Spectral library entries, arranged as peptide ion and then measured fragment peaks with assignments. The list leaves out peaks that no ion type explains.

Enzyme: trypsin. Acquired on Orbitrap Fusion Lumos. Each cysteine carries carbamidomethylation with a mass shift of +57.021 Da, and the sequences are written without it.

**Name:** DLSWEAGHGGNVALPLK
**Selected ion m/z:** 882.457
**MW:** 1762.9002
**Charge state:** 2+
m/e  rel. int.  Annotation
357.249  100.0  y3
1294.582  40.2  b13
159.091  33.8  Imm-W
183.149  30.3  int(LP-CO)
147.113  29.6  y1
1124.473  26.0  b11
201.123  21.6  a2
1062.610  21.0  y11
1223.545  21.0  b12
211.144  19.7  int(LP)
260.196  16.8  y2
229.118  16.6  b2
1133.643  13.6  y12
129.102  13.0  y1-H2O
274.117  11.3  int(SW)
130.086  10.8  y1-NH3
470.332  10.7  y4
484.220  10.1  b4-H2O
896.393  9.9  b8
316.149  9.8  b3
1005.589  8.1  y10
246.123  7.5  int(SW-CO)
1262.694  7.0  y13
110.071  6.7  Imm-H
503.294  6.1  y10 2+
541.370  6.1  y5
403.162  5.4  int(SWE)
Confidence: 0.99